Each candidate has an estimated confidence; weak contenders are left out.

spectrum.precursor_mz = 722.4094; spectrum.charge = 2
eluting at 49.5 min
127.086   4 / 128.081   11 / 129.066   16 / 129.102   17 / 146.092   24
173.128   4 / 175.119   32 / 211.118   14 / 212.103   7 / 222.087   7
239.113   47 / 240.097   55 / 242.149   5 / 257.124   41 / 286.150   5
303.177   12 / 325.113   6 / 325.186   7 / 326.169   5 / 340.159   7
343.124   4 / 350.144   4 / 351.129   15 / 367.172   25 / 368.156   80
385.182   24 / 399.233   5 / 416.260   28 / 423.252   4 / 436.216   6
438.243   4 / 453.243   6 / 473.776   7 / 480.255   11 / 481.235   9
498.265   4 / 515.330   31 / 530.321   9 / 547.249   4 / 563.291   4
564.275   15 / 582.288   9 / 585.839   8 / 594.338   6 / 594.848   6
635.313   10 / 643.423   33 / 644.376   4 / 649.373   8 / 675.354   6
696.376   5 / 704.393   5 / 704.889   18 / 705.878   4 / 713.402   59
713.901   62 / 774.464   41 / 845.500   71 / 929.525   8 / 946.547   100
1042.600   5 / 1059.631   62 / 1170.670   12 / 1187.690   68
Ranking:
1. QQQLTAMKVIQR	50%
2. QQQLTAMKVLQR	50%
Leucine and isoleucine cannot be told apart here.
What each peak is for the first candidate:
y1 175.119
b2-H2O 239.113
b2-NH3 240.097
internal QL 242.149
b2 257.124
y2-NH3 286.150
y2 303.177
b3-H2O 367.172
b3-NH3 368.156
b3 385.182
y3-NH3 399.233
y3 416.260
y7^2 423.252
y8^2 473.776
b4-H2O 480.255
b4-NH3 481.235
b4 498.265
y4 515.330
y9^2 530.321
b5-NH3 582.288
y10-NH3^2 585.839
y5 643.423
y11-H2O^2 649.373
p-H2O^2 713.402
p-NH3^2 713.901
y6 774.464
y7 845.500
y8-NH3 929.525
y8 946.547
y9-NH3 1042.600
y9 1059.631
y10-NH3 1170.670
y10 1187.690

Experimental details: The sample comes from Homo sapiens. Conditions of this sample: clinical group: histologically normal; time: adult; material: gallbladder; extract: basic reversed-phase peptide fractionation; method: basic reversed-phase fractionation, LTQ Orbitrap Elite; fraction: 14. The digesting enzyme was trypsin. Ions fragmented via HCD.